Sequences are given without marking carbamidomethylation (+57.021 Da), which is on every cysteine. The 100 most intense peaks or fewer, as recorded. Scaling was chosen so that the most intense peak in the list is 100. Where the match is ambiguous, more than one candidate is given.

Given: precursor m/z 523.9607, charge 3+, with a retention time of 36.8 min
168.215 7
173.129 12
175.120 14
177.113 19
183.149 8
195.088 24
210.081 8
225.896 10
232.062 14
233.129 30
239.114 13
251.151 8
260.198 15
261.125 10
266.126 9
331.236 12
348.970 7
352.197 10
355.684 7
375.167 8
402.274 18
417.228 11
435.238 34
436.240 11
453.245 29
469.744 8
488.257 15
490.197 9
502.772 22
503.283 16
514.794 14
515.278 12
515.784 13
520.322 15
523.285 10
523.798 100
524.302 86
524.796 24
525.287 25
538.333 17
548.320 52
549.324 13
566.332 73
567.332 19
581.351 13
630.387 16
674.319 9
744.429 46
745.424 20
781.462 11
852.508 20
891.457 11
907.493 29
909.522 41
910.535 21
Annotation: 260.198 y2 +LK, 331.236 y3 +A, 402.274 y4 +A, 630.387 y6 +DI, 744.429 y7 +N, 907.493 y8 +Y, 502.772 y9^2 +P, 239.114 b2 +HT, 352.197 b3 +L, 453.245 b4 +T, 566.332 b5 +L, 435.238 b4-H2O, 548.320 b5-H2O, 538.333 a5, 233.129 internal PY-CO, 261.125 internal PY, 375.167 internal PYN, 490.197 internal PYND, 674.319 internal PYNDIA, 436.240 b4-H2O M+1, 549.324 b5-H2O M+1, 567.332 b5 M+1
Suggested sequence: HTLTLPYNDIAALK (99%)
Mass error: +2.6 ppm; Share of listed intensity explained: 44%; Backbone bonds with an ion: 10 of 13; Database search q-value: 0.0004; Order not fixed by the main ion series: H1-T2, D9-I10, L13-K14

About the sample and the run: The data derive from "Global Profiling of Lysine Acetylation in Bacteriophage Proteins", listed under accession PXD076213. Digestion enzyme: trypsin. Fragmentation: HCD; instrument: Q Exactive HF.